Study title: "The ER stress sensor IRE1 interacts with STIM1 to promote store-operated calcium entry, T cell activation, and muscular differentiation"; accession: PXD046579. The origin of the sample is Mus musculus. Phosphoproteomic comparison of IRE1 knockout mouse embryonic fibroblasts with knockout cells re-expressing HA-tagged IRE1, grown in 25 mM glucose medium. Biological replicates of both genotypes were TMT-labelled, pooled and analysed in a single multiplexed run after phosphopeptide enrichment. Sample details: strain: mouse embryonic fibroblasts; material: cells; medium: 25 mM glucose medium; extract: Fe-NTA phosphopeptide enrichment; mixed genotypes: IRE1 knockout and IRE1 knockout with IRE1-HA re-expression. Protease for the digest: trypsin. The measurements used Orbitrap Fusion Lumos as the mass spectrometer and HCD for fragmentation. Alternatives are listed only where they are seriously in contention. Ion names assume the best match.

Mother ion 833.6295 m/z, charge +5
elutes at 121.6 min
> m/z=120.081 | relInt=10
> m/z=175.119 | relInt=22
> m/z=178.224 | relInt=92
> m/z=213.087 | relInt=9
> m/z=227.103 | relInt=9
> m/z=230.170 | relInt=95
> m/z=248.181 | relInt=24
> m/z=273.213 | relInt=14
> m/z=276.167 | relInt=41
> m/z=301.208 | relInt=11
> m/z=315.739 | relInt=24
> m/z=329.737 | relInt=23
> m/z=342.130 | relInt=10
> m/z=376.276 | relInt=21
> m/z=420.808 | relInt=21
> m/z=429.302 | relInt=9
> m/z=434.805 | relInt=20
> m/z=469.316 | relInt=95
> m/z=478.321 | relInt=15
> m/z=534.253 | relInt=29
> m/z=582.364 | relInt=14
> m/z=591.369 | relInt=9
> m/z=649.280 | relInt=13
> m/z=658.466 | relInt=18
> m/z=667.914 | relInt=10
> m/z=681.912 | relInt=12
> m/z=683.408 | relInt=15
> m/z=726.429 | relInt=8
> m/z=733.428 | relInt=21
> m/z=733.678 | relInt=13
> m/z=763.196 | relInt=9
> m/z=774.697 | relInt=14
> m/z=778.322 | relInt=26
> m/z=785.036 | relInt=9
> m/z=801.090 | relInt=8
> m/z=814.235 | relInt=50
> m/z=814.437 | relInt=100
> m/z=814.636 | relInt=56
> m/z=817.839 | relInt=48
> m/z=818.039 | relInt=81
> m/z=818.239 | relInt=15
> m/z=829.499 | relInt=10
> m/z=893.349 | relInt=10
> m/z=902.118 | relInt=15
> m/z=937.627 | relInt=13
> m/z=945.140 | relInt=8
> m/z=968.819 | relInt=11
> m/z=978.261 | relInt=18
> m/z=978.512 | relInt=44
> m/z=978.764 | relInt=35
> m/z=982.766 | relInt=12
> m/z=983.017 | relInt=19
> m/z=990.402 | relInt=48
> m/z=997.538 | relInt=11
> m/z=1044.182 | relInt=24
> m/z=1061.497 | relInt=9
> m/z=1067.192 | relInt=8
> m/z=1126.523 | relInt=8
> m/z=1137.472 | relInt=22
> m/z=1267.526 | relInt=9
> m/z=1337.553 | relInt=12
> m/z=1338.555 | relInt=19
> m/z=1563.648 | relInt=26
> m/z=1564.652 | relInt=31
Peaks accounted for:
  120.081 Imm-F
  175.119 y1+
  230.170 cleaved tag
  273.213 a1+
  276.167 y2+
  301.208 b1+
  329.737 b2++
  342.130 PDE internal
  434.805 b4++
  469.316 b5-H3PO4++
  534.253 y4+
  582.364 b7-H3PO4++
  649.280 y5+
  658.466 b2+
  681.912 b9-H3PO4++
  778.322 y6+
  893.349 y7+
  902.118 y19+++
  937.627 b5-H3PO4+
  990.402 y8+
  1137.472 y9+
  1337.553 y11+
  1338.555 y11+ iso1
  1563.648 y13+
  1564.652 y13+ iso1
Suggested sequence: (tmt)-AK(tmt)PLS(ph)PEAQPK(tmt)EEAK(tmt)PEAEFPDEDEETR [firm]
Formula: C168[13C]16H292N39[15N]4O63P
Precursor mass error: -0.3 ppm
Explained intensity: 42%
Cleavages seen: 14 of 27
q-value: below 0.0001
Protein's organism: Mus musculus
Residues the ladder does not order: P3-L4, S5-Q9, P10-K15, P16-E17, A18-E19